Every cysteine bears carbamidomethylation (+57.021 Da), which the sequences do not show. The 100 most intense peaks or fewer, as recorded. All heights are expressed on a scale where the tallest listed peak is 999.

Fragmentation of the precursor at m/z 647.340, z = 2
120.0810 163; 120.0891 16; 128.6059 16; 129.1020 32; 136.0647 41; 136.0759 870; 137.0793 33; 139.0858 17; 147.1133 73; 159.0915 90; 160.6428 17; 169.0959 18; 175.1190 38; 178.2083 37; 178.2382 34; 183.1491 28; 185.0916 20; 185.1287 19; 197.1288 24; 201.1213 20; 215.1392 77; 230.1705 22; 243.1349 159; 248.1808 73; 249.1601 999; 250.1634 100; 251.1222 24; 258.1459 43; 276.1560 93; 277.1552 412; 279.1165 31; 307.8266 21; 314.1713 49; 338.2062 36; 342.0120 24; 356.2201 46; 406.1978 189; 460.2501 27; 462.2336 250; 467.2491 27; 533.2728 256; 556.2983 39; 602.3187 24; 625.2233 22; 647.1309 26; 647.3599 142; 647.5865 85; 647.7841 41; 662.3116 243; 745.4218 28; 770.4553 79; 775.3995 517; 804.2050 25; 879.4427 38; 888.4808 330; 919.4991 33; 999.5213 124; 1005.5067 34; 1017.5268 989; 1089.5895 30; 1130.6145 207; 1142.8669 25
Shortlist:
#1 YLEILEAWEK (99%)
Modifications: none
Calculated mass: 1292.6653 Da
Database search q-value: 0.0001
Taxon: Trichoplusia ni
Stretches of unproven order: none
Identified fragments: 249.16 = a2 | 1017.53 = y8 | 136.08 = imm Y | 775.40 = y6 | 277.16 = b2 | 888.48 = y7 | 533.27 = y4 | 462.23 = y3 | 662.31 = y5 | 1130.61 = y9 | 406.20 = b3 | 243.13 = LE internal | 999.52 = y8-H2O | 250.16 = a2 M+1 | 276.16 = y2 | 159.09 = imm W | 215.14 = LE-CO internal | 147.11 = y1 | 314.17 = LEA internal | 356.22 = LEI internal | 258.15 = y2-H2O | 338.21 = LEI-H2O internal | 137.08 = imm Y M+1 | 129.10 = y1-H2O

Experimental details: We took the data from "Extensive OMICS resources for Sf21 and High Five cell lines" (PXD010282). Species listed for the study: Spodoptera frugiperda and Trichoplusia ni. Conditions of this sample: strain: High Five; material: cells; extract: tryptic peptides, high pH reversed-phase prefractionated; method: MaxQuant Andromeda peak list, HCD FTMS. Proteolytic enzyme: trypsin. Peaks come from MaxQuant's processed lists, in which most multiply charged fragments are given as 1+.